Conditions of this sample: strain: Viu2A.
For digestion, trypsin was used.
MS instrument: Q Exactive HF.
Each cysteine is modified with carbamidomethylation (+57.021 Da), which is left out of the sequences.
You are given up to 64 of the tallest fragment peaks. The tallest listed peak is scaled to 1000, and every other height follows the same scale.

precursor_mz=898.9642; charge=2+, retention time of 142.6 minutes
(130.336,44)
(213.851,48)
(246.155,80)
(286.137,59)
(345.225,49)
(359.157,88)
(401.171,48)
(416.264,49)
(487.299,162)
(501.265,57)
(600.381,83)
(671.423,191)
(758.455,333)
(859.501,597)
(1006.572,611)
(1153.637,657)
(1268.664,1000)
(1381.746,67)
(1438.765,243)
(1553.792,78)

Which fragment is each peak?
1268.66 = y12 | 1153.64 = y11 | 1006.57 = y10 | 859.50 = y9 | 758.46 = y8 | 1438.77 = y14 | 671.42 = y7 | 487.30 = y5 | 359.16 = b4 | 600.38 = y6 | 246.16 = y2 | 1553.79 = y15 | 1381.75 = y13 | 286.14 = int(DGL) | 416.26 = y4 | 345.23 = y3

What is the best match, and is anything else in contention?
SGVDGLDFFTSAIAAVAR [very strong]

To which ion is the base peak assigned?
The signal at m/z 1268.664 is annotated y12: the last 12 residues (DFFTSAIAAVAR), charge 1+.

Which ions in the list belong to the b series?
b4.

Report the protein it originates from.
Phosphoribosylformylglycinamidine synthase subunit PurQ (purQ, A0A4Y4B8N4, Microbacterium maritypicum), residues 215 to 232.